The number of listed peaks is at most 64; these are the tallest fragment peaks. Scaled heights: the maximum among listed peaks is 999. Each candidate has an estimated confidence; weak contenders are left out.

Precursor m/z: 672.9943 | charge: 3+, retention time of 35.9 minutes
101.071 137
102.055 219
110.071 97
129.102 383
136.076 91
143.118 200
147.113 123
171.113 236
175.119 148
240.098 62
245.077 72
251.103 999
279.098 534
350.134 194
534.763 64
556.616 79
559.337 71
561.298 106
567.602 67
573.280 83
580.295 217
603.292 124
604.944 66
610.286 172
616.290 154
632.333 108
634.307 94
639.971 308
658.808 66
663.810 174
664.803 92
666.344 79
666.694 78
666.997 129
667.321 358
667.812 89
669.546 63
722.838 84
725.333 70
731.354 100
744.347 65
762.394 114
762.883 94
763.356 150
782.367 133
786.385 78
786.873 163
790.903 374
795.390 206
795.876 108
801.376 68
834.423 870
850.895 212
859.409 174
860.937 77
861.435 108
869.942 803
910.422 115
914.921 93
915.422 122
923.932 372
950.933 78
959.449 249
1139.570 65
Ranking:
  DYASGGAQKTKDYASGAAQK (very high, 99%)
Modifications: none; Chemical formula: C85H133N25O32; Calculated monoisotopic mass: 2015.9548 Da; Precursor mass error: +3.1 ppm; Bonds covered: 10 of 19; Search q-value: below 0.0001; Precursor neutral mass: 2015.961 Da; Residues whose order the peaks leave open: D1-Y2, G6-K9, T10-K11, S15-Q19
Assignments: 147.113 = y1 | 561.298 = y6 | 632.333 = y7 | 795.390 = y8 | 910.422 = y9 | 1139.570 = y11 | 762.394 = y15^2+ | 790.903 = y16^2+ | 834.423 = y17^2+ | 556.616 = y17^3+ | 869.942 = y18^2+ | 580.295 = y18^3+ | 279.098 = b2 | 350.134 = b3 | 129.102 = y1-18 | 860.937 = y18-18^2+ | 861.435 = y18-17^2+ | 763.356 = b15-18^2+ | 251.103 = a2 | 666.997 = precursor-18^3+ | 667.321 = precursor-17^3+ | 101.071 = immonium Q | 136.076 = immonium Y

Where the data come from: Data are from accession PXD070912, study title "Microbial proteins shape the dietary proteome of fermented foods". Metaproteomic survey of 17 fermented foods, each analysed in triplicate, to measure how much microbial protein contributes to the food proteome. This subset holds three tempeh runs. Experimental condition: material: tempeh; extract: SDS lysate, S-Trap tryptic peptides. The sample was digested using trypsin. Recorded with HCD fragmentation (instrument: Orbitrap Exploris 480).